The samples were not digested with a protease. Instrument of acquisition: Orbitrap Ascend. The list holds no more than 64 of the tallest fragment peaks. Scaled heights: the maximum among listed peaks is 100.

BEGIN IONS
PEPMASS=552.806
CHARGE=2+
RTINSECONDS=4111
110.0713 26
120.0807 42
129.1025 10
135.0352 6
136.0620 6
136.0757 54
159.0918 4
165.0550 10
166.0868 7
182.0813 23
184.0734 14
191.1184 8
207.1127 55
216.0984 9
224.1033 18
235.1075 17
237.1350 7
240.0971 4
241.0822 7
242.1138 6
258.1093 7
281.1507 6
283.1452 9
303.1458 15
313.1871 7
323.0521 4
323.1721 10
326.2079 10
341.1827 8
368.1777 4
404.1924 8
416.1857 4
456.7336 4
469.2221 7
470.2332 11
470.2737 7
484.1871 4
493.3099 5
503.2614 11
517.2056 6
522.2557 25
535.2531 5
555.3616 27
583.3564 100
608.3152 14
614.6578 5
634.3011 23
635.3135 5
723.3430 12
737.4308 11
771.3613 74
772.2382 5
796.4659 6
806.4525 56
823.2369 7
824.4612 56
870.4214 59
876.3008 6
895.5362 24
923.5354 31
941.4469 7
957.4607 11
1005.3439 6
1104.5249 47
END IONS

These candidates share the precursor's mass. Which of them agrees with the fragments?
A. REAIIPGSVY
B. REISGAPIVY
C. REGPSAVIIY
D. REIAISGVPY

Result: A, REAIIPGSVY. Count the b and y ions that match: 9 for A, 4 for B, 2 for C and 5 for D.

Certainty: 99%
Ion assignments: 136.0757 [imm. Y], 182.0813 [y1], 224.1033 [internal PGS-H2O], 242.1138 [internal PGS], 281.1507 [y2], 341.1827 [internal PGSV], 368.1777 [y3], 470.2737 [b4], 522.2557 [y5], 555.3616 [a5], 583.3564 [b5], 737.4308 [b7], 796.4659 [a8], 806.4525 [b8-H2O], 824.4612 [b8], 895.5362 [a9], 923.5354 [b9]